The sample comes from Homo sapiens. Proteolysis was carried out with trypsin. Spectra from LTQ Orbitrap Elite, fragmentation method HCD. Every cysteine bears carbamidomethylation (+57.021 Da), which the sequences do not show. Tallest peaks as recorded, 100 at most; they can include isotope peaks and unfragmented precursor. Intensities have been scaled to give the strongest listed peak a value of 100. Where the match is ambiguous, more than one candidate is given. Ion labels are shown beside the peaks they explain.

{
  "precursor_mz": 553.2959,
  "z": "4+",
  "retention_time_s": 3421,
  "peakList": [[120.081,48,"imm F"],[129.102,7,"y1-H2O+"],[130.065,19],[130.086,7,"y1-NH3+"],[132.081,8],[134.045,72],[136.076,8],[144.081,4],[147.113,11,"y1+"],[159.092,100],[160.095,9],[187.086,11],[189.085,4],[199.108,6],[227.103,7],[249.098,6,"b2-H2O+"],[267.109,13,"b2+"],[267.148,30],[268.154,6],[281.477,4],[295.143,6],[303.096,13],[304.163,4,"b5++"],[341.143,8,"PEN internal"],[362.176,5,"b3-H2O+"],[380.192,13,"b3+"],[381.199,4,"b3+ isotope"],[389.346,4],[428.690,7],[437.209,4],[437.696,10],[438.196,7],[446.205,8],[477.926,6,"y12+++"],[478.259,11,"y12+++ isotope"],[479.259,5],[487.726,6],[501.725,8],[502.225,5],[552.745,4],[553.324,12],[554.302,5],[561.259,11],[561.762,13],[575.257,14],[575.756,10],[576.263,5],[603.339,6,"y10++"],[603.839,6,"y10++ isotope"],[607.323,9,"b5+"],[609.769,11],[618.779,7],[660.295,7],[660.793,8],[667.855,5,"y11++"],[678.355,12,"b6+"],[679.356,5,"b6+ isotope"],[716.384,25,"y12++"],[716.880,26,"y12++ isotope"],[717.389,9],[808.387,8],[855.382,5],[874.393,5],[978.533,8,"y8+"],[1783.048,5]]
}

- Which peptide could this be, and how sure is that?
  EHLVQATPENLQEARTFVK 99%

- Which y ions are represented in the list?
  y1, y8, y10, y11 and y12.

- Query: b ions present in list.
  b2, b3, b5 and b6.